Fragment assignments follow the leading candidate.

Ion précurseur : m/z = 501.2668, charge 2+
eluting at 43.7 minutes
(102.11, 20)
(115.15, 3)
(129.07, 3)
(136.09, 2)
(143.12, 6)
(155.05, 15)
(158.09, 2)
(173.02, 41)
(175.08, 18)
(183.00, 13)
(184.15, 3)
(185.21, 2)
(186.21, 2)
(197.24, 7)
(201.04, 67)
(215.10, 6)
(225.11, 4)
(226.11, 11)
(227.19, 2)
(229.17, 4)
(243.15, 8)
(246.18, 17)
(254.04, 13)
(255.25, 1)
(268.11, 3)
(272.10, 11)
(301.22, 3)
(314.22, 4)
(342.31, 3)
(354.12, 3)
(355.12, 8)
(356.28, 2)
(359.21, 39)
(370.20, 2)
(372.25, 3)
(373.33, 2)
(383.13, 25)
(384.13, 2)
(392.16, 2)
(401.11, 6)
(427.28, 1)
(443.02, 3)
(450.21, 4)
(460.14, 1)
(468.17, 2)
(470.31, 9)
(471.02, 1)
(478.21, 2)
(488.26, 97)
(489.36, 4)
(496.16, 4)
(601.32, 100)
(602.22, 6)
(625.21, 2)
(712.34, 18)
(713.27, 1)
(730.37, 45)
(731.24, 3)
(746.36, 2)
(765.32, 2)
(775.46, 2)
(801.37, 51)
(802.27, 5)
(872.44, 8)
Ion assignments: {"102.11": "a_1", "158.09": "y_1-17", "173.02": "a_2", "175.08": "y_1", "183.00": "b_2-18", "201.04": "b_2", "229.17": "y_2-17", "246.18": "y_2", "254.04": "b_3-18", "272.10": "b_3", "301.22": "y_5^2", "359.21": "y_3", "383.13": "b_4-18", "384.13": "b_4-18 M+1", "401.11": "b_4", "470.31": "y_4-18", "488.26": "y_4", "489.36": "y_4 M+1", "496.16": "b_5-18", "601.32": "y_5", "602.22": "y_5 M+1", "625.21": "b_6-18", "712.34": "y_6-18", "730.37": "y_6", "731.24": "y_6 M+1", "801.37": "y_7", "802.27": "y_7 M+1", "872.44": "y_8"}
Putative IDs:
  EAAEIELAR - very strong, 99%
Mods: none
Chemical formula: C42H72N12O16
Monoisotopic mass: 1000.5189 Da
Mass error: +0.1 ppm
Share of listed intensity explained: 83%
Bonds covered: 8 of 8
Order not fixed by the main ion series: none

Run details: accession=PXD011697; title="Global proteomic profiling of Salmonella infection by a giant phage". Source organism: Salmonella phage SPN3US. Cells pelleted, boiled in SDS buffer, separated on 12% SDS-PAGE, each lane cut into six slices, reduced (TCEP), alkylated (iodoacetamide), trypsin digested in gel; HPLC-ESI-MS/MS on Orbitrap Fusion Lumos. Experimental condition: material: cells; medium: M9CA medium with glucose. Peptides were generated by digestion with trypsin. The data come from Orbitrap Fusion Lumos. Fragments were measured at unit resolution, so match them within 0.5 m/z.